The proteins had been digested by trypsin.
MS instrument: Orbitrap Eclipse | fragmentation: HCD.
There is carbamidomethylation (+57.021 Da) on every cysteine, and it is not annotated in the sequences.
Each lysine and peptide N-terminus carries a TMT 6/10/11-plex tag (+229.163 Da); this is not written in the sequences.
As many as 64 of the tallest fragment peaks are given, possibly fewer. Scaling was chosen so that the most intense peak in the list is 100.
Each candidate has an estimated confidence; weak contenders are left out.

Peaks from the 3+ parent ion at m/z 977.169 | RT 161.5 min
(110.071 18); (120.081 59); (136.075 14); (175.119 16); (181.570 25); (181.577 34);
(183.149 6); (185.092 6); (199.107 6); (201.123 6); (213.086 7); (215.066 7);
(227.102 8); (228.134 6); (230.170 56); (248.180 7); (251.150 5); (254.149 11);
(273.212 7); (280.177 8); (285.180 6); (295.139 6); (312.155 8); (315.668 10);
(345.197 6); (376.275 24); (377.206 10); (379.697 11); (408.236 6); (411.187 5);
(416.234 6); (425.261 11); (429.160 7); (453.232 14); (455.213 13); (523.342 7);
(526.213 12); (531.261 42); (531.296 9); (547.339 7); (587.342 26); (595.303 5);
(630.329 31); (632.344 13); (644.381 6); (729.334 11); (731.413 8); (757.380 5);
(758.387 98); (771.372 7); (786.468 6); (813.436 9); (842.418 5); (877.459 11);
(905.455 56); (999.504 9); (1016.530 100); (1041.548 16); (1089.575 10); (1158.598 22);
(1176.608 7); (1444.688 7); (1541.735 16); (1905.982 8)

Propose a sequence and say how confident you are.
DADVQFLASVLPPDTDPAFFEHLR
Confidence in the match: confident, 99%
Also possible: none found

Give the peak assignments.
immonium H at 110.071 | immonium F at 120.081 | y1 at 175.119 | internal PD-28 at 185.092 | internal PD at 213.086 | internal VQ at 228.134 | cleaved tag at 230.170 | internal HL at 251.150 | b1 at 345.197 | y3-17 at 408.236 | internal PPDT at 411.187 | b2 at 416.234 | y3 at 425.261 | internal PDTD at 429.160 | internal PPDTD at 526.213 | b3 at 531.261 | b4 at 630.329 | internal PAFFEH at 729.334 | b5 at 758.387 | y13^2+ at 771.372 | a6 at 877.459 | b6 at 905.455 | y8-17 at 999.504 | y8 at 1016.530 | b8 at 1089.575 | b9-18 at 1158.598 | b9 at 1176.608 | y12 at 1444.688 | y13 at 1541.735